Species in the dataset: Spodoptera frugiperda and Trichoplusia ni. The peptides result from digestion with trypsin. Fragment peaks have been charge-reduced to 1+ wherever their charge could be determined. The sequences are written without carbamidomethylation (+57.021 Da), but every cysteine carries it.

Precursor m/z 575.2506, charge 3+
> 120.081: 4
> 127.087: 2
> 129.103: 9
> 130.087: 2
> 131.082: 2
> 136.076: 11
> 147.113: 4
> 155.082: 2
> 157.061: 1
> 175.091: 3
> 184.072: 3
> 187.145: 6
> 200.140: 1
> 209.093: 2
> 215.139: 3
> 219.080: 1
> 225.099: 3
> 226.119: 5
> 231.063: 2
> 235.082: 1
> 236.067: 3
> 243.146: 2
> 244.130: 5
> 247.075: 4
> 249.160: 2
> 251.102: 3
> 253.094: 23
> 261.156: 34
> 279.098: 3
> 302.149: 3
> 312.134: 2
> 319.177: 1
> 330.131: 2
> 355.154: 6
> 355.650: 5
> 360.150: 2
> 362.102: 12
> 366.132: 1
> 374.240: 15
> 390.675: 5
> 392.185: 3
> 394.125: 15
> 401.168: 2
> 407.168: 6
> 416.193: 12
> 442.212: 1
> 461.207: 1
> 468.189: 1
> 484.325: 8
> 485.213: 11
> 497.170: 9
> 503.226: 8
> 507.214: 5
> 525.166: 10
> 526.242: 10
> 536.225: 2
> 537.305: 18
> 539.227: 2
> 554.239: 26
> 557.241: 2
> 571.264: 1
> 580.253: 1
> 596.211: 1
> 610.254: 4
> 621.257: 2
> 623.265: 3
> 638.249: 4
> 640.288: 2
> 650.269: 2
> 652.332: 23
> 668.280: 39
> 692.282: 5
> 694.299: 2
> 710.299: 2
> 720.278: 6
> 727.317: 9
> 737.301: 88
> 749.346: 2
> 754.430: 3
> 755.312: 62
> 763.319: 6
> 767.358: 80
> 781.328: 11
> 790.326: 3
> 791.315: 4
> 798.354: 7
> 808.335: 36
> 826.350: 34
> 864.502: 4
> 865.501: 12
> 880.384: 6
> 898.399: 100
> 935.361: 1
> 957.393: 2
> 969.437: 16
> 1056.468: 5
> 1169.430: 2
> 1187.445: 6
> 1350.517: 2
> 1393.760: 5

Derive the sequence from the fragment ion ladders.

With a charge of 3+, the precursor at m/z 575.2506 amounts to 1722.730 Da as a neutral molecule.

y series from the C-terminal end, starting value H2O + H+ (19.018):
y1 147.113: +128.095 = K
y2 261.156: +114.043 = N
y3 374.240: +113.084 = L/I
y4 537.305: +163.065 = Y
y5 652.332: +115.027 = D
y6 767.358: +115.026 = D
y7 898.399: +131.041 = M
y8 969.437: +71.038 = A
y9 1056.468: +87.031 = S
Remainder from the last y ion to MH+: 667.27 = a gap, left open

b series (read from the N-terminus; start 1.007, a proton):
b2 253.094: +252.087 = possibly D + H
b4 407.168: +154.074 = possibly G + P
b5 554.239: +147.071 = F
b6 668.280: +114.041 = N
b7 755.312: +87.032 = S
b8 826.350: +71.038 = A
b9 957.393: +131.043 = M
b11 1187.445: +230.052 = a mass that would fit D + D
b12 1350.517: +163.072 = Y
The last b ion falls 355.21 short of MH+ minus water, which corresponds to a gap, left open

Together the steps give <252.087><154.074>FNSAMDDYLNK, with each open stretch written as its mass. L = Leu or Ile.

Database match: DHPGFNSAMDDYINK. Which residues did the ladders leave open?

Gap 252.087 -> DH (252.086)
Gap 154.074 -> PG (154.074)
Its calculated mass is 1722.731 Da, and the precursor gives 1722.730.

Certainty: 0.99
Peak assignments:
* 120.081 = imm F
* 127.087 = internal PG-CO
* 129.103 = y(1)-H2O
* 130.087 = y(1)-NH3
* 131.082 = y(2)++
* 136.076 = imm Y
* 147.113 = y(1)
* 155.082 = internal PG
* 219.080 = internal MD-CO
* 225.099 = a(2)
* 231.063 = internal DD
* 235.082 = b(2)-H2O
* 243.146 = y(2)-H2O
* 244.130 = y(2)-NH3
* 247.075 = internal MD
* 251.102 = internal DY-CO
* 253.094 = b(2)
* 261.156 = y(2)
* 279.098 = internal DY
* 302.149 = internal PGF
* 362.102 = internal MDD
* 374.240 = y(3)
* 392.185 = internal DYI
* 394.125 = internal DDY
* 407.168 = b(4)
* 416.193 = internal PGFN
* 503.226 = internal PGFNS
* 525.166 = internal MDDY
* 526.242 = a(5)
* 536.225 = b(5)-H2O
* 537.305 = y(4)
* 554.239 = b(5)
* 640.288 = a(6)
* 650.269 = b(6)-H2O
* 652.332 = y(5)
* 668.280 = b(6)
* 727.317 = a(7)
* 737.301 = b(7)-H2O
* 749.346 = y(6)-H2O
* 755.312 = b(7)
* 767.358 = y(6)
* 798.354 = a(8)
* 808.335 = b(8)-H2O
* 826.350 = b(8)
* 880.384 = y(7)-H2O
* 898.399 = y(7)
* 957.393 = b(9)
* 969.437 = y(8)
* 1056.468 = y(9)
* 1169.430 = b(11)-H2O
* 1187.445 = b(11)
* 1350.517 = b(12)